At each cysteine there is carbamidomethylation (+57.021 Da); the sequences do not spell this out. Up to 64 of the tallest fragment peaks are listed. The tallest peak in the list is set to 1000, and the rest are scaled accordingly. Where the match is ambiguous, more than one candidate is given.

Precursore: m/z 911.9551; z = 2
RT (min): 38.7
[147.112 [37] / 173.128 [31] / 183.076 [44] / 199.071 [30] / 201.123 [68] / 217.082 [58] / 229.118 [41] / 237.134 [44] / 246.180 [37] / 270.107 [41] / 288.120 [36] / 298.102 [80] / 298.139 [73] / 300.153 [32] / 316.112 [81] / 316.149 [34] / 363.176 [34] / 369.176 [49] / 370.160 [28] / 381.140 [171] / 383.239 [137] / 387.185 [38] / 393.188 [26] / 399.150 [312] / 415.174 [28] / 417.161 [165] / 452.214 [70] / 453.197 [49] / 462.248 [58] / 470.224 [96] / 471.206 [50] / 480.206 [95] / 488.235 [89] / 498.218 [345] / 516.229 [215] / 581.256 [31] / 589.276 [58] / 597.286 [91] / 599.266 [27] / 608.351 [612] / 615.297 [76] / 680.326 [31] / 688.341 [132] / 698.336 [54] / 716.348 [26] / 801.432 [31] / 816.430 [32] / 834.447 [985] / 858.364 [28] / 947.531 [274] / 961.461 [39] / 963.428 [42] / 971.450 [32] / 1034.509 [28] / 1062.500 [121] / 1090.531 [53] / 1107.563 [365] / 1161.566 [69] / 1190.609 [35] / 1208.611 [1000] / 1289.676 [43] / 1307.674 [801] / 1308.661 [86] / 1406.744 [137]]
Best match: EADTVVTCLPEPQHVK
Reliability: 99%
Runners-up: none
Precursor error: +1.4 ppm
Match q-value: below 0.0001
Source protein: 3-hydroxyisobutyrate dehydrogenase (SMACR_04681, A0A8S8ZUH6)
Position in protein: 93-108
Annotation:
  147.112 y1
  246.180 y2
  383.239 y3
  608.351 y5
  834.447 y7
  947.531 y8
  1107.563 y9
  1208.611 y10
  1307.674 y11
  1406.744 y12
  316.112 b3
  417.161 b4
  516.229 b5
  615.297 b6
  716.348 b7
  816.430 y7-H2O
  1090.531 y9-NH3
  1289.676 y11-H2O
  183.076 b2-H2O
  298.102 b3-H2O
  399.150 b4-H2O
  498.218 b5-H2O
  597.286 b6-H2O
  698.336 b7-H2O
  858.364 b8-H2O
  971.450 b9-H2O
  288.120 a3
  488.235 a5
  173.128 internal TV-CO
  199.071 internal DT-H2O
  201.123 internal TV
  217.082 internal DT
  237.134 internal HV
  298.139 internal DTV-H2O
  316.149 internal DTV
  363.176 internal PQH
  387.185 internal ADTV
  452.214 internal PEPQ
  462.248 internal PQHV
  589.276 internal PEPQH
  688.341 internal PEPQHV

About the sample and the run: In terms of species, the sample is from Sordaria macrospora. Conditions of this sample: strain: R19027 (wild type); genotype: wild type; genome: PRJNA391581; material: mycelium; time: 7 days; medium: BMM liquid medium; method: trypsin digestion, pH 8. Peptides were produced with trypsin as the protease.